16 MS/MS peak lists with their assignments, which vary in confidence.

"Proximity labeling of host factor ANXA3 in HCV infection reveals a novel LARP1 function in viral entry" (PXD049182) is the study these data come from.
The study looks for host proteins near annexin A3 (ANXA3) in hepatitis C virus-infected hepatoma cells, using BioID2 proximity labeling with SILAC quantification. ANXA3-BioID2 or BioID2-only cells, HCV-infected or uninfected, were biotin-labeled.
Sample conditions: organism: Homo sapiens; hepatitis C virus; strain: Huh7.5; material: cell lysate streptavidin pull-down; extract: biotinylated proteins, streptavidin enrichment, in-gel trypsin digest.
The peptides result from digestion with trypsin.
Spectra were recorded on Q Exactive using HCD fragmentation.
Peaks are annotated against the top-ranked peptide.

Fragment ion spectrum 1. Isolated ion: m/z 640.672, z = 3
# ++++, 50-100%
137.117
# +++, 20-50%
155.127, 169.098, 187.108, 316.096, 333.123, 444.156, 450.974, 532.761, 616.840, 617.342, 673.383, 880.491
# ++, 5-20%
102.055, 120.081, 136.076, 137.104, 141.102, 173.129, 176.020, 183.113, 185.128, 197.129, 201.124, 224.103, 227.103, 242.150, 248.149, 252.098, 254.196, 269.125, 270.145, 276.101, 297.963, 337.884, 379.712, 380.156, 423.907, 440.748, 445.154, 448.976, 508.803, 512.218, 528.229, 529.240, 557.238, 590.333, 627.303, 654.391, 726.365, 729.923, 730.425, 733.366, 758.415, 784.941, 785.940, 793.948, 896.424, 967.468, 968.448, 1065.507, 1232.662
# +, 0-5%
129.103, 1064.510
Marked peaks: 155.13 [y1+ +K(+8)], 254.20 [y2+ +V], 654.39 [y6+], 880.49 [y8+ +PE], 440.75 [y8++], 508.80 [y9++ +K(+8)], 1232.66 [y11+ +SE], 616.84 [y11++], 673.38 [y12++ +I], 729.92 [y13++ +L], 793.95 [y14++ +Q], 137.12 [y1-H2O+], 784.94 [y14-H2O++], 316.10 [b3-H2O+], 444.16 [b4-H2O+], 557.24 [b5-H2O+], 102.06 [a1+], 333.12 [GM(ox)Q internal], 528.23 [PETEA internal], 627.30 [PETEAV internal], 617.34 [y11++ isotope], 730.43 [y13++ isotope]
Suggested sequence: EGM(ox)QLISEK(+8)PETEAVVK(+8) [99%]

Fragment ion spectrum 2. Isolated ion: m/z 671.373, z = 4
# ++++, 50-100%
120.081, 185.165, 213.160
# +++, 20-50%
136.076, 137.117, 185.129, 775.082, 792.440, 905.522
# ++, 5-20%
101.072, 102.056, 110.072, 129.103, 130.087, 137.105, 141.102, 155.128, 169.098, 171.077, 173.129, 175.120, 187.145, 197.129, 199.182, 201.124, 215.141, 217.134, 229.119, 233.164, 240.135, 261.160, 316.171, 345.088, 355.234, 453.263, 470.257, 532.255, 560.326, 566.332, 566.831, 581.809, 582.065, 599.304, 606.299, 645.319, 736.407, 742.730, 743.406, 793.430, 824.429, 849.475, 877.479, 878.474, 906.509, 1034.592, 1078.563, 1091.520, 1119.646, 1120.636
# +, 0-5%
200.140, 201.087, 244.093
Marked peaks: 185.13 [y1+ +R(+10)], 355.23 [y3+ +AV], 470.26 [y4+ +D], 599.30 [y5+ +E], 792.44 [y7+ +GK(+8)], 905.52 [y8+ +I], 453.26 [y8++], 1119.65 [y10+ +TI], 560.33 [y10++], 742.73 [y20+++], 775.08 [y21+++ +P], 213.16 [b2+ +VI], 824.43 [b15-NH3++], 185.17 [a2+], 141.10 [PA-CO internal], 169.10 [PA internal], 187.15 [IT-CO internal], 197.13 [IT-H2O internal], 201.09 [AE internal], 201.12 [DL-CO internal], 215.14 [IT internal], 229.12 [DL internal], 233.16 [IF-CO internal], 240.14 [PAA internal], 244.09 [DQ internal], 261.16 [IF internal], 101.07 [immonium Q], 102.06 [immonium E], 120.08 [immonium F]
Suggested sequence: VIFPAAEDK(+8)DQDLITIIGK(+8)EDAVR(+10) [90%]

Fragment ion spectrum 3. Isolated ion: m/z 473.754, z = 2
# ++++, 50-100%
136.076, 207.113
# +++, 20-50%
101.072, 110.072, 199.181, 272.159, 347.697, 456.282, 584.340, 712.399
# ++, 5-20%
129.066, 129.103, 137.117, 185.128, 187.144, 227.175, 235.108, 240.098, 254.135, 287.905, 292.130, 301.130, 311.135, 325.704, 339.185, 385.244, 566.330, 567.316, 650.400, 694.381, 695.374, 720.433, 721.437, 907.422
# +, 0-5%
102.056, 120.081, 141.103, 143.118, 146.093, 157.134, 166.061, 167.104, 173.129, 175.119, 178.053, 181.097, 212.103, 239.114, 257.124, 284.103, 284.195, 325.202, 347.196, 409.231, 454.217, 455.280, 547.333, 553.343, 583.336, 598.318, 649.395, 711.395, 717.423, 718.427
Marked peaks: 185.13 [y1+ +R(+10)], 272.16 [y2+ +S], 385.24 [y3+ +L], 456.28 [y4+ +A], 584.34 [y5+ +Q], 712.40 [y6+ +Q], 235.11 [b2+ +AY], 566.33 [y5-H2O+], 567.32 [y5-NH3+], 694.38 [y6-H2O+], 695.37 [y6-NH3+], 347.70 [y6-H2O++], 207.11 [a2+], 257.12 [QQ internal], 292.13 [YQ internal], 101.07 [immonium Q], 136.08 [immonium Y]
Suggested sequence: AYQQALSR(+10) [99%]

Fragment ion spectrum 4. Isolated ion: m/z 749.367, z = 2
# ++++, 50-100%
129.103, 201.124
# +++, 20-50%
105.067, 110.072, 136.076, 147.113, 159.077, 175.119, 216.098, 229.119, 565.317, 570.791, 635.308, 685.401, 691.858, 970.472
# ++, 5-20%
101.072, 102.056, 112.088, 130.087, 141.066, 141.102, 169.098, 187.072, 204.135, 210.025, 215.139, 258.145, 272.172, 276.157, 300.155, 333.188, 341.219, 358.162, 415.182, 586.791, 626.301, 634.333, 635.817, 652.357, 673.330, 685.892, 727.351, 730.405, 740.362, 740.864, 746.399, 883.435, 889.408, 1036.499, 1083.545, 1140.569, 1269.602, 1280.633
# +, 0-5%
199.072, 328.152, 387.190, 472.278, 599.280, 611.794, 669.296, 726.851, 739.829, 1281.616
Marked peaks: 147.11 [y1+ +K], 276.16 [y2+ +E], 599.28 [y4+ +H(cam)E], 883.44 [y6+ +QR], 970.47 [y7+ +S], 1083.55 [y8+ +L], 1140.57 [y9+ +G], 570.79 [y9++], 1269.60 [y10+ +E], 635.31 [y10++], 691.86 [y11++ +L], 229.12 [b2+ +DL], 358.16 [b3+ +E], 415.18 [b4+ +G], 611.79 [b10++], 129.10 [y1-H2O+], 130.09 [y1-NH3+], 258.15 [y2-H2O+], 387.19 [y3-H2O+], 626.30 [y10-H2O++], 201.12 [a2+], 740.36 [prec-H2O++], 740.86 [prec-NH3++], 159.08 [EG-CO internal], 187.07 [EG internal], 216.10 [SQ internal], 300.16 [LEG internal], 101.07 [immonium Q], 102.06 [immonium E], 110.07 [immonium H], 112.09 [immonium R-NH3]
Suggested sequence: DLEGLSQRH(cam)EEK [55%] / DLEGLSQRHE(cam)EK [20%] / something else [25%]
The site of the modification is ambiguous.

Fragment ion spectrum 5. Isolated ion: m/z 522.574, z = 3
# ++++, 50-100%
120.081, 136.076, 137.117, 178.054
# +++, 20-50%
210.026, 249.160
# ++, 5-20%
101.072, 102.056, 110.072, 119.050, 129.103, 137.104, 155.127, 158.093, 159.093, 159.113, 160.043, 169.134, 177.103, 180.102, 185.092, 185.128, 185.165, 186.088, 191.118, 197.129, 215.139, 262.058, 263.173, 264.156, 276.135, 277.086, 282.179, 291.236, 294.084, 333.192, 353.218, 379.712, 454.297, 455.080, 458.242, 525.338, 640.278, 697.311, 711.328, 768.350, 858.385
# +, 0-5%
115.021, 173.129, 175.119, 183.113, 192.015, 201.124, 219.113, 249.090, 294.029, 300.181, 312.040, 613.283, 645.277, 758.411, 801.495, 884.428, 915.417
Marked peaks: 155.13 [y1+ +K(+8)], 291.24 [y2+ +K(+8)], 454.30 [y3+ +Y], 525.34 [y4+ +A], 263.17 [y4++], 884.43 [y7+ +DED], 645.28 [y10++ +M(ox)EE], 137.12 [y1-H2O+], 613.28 [y10-CH4SO++], 249.16 [a2+], 102.06 [immonium E], 136.08 [immonium Y]
Suggested sequence: YLM(ox)EEDEDAYK(+8)K(+8) [70%] / something else [30%]

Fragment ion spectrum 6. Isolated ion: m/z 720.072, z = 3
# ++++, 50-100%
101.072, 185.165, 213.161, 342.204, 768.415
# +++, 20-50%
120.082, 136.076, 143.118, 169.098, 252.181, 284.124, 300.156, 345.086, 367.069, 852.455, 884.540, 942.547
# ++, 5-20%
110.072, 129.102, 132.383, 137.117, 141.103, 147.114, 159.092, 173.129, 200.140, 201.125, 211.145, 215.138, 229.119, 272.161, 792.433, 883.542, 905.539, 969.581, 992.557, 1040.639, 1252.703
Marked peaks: 252.18 [y2+ +PK(+8)], 792.43 [y7+], 905.54 [y8+ +L], 992.56 [y9+ +S], 1252.70 [y11+ +FL], 768.42 [y14++ +PAD], 852.46 [y16++ +PA], 213.16 [b2+ +IV], 342.20 [b3+ +E], 137.12 [y1-H2O+], 185.17 [a2+], 141.10 [PA-CO internal], 169.10 [PA internal], 173.13 [LS-CO internal], 201.13 [LS internal], 211.15 [LP internal], 229.12 [VE internal], 284.12 [PAD internal], 120.08 [immonium F]
Suggested sequence: IVELPAPADFLSLSSETK(+8)PK(+8) [90%]

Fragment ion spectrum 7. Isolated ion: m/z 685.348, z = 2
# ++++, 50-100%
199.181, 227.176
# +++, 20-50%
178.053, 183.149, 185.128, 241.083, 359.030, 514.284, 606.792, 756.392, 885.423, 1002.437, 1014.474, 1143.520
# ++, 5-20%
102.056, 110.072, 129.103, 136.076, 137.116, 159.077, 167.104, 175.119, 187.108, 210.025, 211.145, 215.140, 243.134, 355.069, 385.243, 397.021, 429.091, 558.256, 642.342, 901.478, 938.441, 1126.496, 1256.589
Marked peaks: 185.13 [y1+ +R(+10)], 385.24 [y3+ +SL], 514.28 [y4+ +E], 642.34 [y5+ +Q], 756.39 [y6+ +N], 885.42 [y7+ +E], 1014.47 [y8+ +E], 1143.52 [y9+ +E], 1256.59 [y10+ +L], 227.18 [b2+ +LL], 1126.50 [y9-NH3+], 199.18 [a2+], 215.14 [LE-CO internal], 243.13 [LE internal], 102.06 [immonium E]
Suggested sequence: LLEEENQESLR(+10) [99%]

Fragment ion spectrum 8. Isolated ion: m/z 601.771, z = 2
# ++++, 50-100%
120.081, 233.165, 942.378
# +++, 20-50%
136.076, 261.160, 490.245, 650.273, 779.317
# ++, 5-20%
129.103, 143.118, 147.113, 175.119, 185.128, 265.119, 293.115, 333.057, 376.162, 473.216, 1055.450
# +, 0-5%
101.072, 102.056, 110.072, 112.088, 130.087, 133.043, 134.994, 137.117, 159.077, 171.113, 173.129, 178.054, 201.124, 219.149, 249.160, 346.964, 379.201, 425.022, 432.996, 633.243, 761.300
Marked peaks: 175.12 [y1+ +R], 490.25 [y3+ +PW(diox)], 650.27 [y4+ +C(cam)], 779.32 [y5+ +E], 942.38 [y6+ +Y], 261.16 [b2+ +FL], 376.16 [y2-NH3+], 473.22 [y3-NH3+], 633.24 [y4-NH3+], 761.30 [y5-H2O+], 233.17 [a2+], 265.12 [YE-CO internal], 293.12 [YE internal], 102.06 [immonium E], 112.09 [immonium R-NH3], 120.08 [immonium F], 133.04 [immonium C(cam)], 136.08 [immonium Y]
Suggested sequence: FLYEC(cam)PW(diox)R [90%]

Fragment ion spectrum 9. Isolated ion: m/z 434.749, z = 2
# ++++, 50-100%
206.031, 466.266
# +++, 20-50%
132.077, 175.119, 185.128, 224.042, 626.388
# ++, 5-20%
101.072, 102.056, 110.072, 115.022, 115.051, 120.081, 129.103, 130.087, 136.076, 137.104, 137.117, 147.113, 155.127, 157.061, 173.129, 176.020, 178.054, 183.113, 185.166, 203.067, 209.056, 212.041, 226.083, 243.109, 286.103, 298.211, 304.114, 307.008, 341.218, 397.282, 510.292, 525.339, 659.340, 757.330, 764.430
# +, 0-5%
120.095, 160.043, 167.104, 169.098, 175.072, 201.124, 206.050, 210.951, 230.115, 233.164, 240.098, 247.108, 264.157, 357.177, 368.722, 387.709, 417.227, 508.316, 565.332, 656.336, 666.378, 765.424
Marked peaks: 185.13 [y1+ +R(+10)], 298.21 [y2+ +L], 397.28 [y3+ +V], 525.34 [y4+ +Q], 626.39 [y5+ +T], 243.11 [b2+ +NQ], 508.32 [y4-NH3+], 368.72 [y6-H2O++], 226.08 [b2-NH3+], 101.07 [immonium Q]
Suggested sequence: NQTQVLR(+10) [99%]

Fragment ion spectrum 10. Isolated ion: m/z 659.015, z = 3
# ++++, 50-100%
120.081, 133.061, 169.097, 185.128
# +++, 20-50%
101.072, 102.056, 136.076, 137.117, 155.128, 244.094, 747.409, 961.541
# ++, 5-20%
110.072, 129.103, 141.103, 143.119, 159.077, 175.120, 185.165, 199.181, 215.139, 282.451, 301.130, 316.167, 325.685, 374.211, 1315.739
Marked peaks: 185.13 [y1+ +R(+10)], 325.69 [y6++], 747.41 [y7+ +P], 374.21 [y7++], 961.54 [y9+ +LT], 1315.74 [y13+], 244.09 [b2+ +DQ], 141.10 [PA-CO internal], 169.10 [PA internal], 215.14 [LT internal], 316.17 [PAF internal], 101.07 [immonium Q], 110.07 [immonium H], 120.08 [immonium F]
Suggested sequence: DQPAFTPSGILTPHALGSR(+10) [90%]

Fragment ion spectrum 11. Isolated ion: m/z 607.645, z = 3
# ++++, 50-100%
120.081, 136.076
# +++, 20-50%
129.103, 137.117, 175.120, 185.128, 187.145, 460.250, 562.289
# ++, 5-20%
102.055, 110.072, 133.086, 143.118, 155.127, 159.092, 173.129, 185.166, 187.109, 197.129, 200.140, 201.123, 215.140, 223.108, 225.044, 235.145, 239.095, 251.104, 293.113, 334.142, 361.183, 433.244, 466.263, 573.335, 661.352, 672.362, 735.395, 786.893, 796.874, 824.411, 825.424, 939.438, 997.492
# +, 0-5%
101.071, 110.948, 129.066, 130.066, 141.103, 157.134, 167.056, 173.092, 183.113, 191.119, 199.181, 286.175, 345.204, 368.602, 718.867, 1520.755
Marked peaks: 185.13 [y1+ +R(+10)], 286.18 [y2+ +T], 433.24 [y3+ +F], 562.29 [y4+ +E], 661.35 [y5+ +V], 824.41 [y6+ +Y], 939.44 [y7+ +D], 466.26 [b4+], 735.40 [b7+ +PTA], 997.49 [b9+ +FD], 173.09 [TA internal], 102.06 [immonium E], 120.08 [immonium F], 136.08 [immonium Y]
Suggested sequence: GR(+10)ELPTAFDYVEFTR(+10) [99%]

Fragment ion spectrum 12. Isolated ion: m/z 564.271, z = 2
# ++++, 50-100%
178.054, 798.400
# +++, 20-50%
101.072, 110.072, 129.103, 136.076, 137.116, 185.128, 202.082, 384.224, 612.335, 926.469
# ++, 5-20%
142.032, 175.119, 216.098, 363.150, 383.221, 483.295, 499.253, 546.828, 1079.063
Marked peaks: 185.13 [y1+ +R(+10)], 384.22 [y3+ +AQ], 483.30 [y4+ +V], 612.34 [y5+ +E], 798.40 [y7+ +GE], 202.08 [b2+ +NS], 101.07 [immonium Q]
Suggested sequence: NSQGEEVAQR(+10) [99%]

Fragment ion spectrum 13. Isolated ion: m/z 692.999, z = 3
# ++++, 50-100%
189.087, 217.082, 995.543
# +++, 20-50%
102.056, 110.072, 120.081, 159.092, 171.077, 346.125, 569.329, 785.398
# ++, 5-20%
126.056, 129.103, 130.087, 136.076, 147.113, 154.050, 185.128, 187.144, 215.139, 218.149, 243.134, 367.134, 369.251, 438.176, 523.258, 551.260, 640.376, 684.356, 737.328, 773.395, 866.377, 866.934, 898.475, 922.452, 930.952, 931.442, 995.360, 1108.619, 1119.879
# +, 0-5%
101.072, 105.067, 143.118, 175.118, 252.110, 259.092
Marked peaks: 185.13 [y1+ +R(+10)], 369.25 [y3+ +LA], 569.33 [y5+ +AE], 684.36 [y6+ +D], 785.40 [y7+ +T], 898.48 [y8+ +L], 995.54 [y9+ +P], 1108.62 [y10+ +L], 773.40 [y14++], 930.95 [y16++ +EW], 217.08 [b2+ +SE], 346.13 [b3+ +E], 922.45 [y16-NH3++], 189.09 [a2+], 187.14 [LT-CO internal], 215.14 [LT internal], 243.13 [EL internal], 252.11 [NH internal], 259.09 [EE internal], 367.13 [DNH internal], 438.18 [ADNH internal], 102.06 [immonium E], 110.07 [immonium H], 159.09 [immonium W]
Suggested sequence: SEEWADNHLPLTDAELAR(+10) [90%]

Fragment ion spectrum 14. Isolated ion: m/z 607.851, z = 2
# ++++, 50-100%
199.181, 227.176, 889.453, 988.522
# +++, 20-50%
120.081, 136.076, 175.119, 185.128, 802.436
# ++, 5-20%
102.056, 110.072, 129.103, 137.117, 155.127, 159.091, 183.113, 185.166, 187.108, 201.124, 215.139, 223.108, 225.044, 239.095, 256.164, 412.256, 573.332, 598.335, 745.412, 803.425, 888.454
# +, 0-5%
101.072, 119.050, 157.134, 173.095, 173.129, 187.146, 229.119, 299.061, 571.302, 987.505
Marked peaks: 185.13 [y1+ +R(+10)], 256.16 [y2+ +A], 412.26 [y4+ +GV], 598.34 [y5+ +W], 745.41 [y6+ +F], 802.44 [y7+ +G], 889.45 [y8+ +S], 988.52 [y9+ +V], 227.18 [b2+ +LL], 199.18 [a2+], 187.11 [VS internal], 120.08 [immonium F], 159.09 [immonium W]
Suggested sequence: LLVSGFWGVAR(+10) [99%]

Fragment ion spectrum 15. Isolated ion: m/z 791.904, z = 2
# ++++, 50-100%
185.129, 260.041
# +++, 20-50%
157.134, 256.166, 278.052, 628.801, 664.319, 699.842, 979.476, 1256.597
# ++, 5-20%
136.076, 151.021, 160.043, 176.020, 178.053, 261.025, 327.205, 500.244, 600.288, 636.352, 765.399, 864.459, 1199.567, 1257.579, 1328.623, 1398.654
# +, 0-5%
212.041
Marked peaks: 500.24 [y4+], 636.35 [y5+ +K(+8)], 765.40 [y6+ +E], 864.46 [y7+ +V], 979.48 [y8+ +D], 1199.57 [y10+ +GY], 600.29 [y10++], 1256.60 [y11+ +G], 628.80 [y11++], 664.32 [y12++ +A], 185.13 [b2+ +AL], 256.17 [b3+ +A], 327.21 [b4+ +A], 1398.65 [b14+], 699.84 [b14++], 157.13 [a2+], 136.08 [immonium Y]
Suggested sequence: ALAAGGYDVEK(+8)NNSR(+10) [99%]

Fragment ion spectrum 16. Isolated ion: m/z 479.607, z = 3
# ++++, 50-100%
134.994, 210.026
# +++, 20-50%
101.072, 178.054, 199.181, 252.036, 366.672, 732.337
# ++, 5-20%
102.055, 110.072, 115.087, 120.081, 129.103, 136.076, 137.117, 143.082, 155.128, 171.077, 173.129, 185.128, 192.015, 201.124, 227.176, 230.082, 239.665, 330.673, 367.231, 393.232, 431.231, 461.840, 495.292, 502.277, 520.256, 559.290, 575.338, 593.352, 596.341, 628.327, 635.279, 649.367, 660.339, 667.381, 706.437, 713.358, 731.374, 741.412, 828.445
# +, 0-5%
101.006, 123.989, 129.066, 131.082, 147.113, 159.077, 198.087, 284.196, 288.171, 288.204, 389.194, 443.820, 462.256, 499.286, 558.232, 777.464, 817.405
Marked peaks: 185.13 [y1+ +R(+10)], 284.20 [y2+ +V], 431.23 [y3+ +M(ox)], 559.29 [y4+ +Q], 660.34 [y5+ +T], 330.67 [y5++], 731.37 [y6+ +A], 393.23 [b3+ +K(+8)QQ], 593.35 [b5+ +IS], 706.44 [b6+ +L], 777.46 [b7+ +A], 367.23 [y3-CH4SO+], 495.29 [y4-CH4SO+], 596.34 [y5-CH4SO+], 667.38 [y6-CH4SO+], 713.36 [y6-H2O+], 575.34 [b5-H2O+], 288.17 [b5-H2O++], 101.07 [immonium Q]
Suggested sequence: K(+8)QQISLATQM(ox)VR(+10) [90%]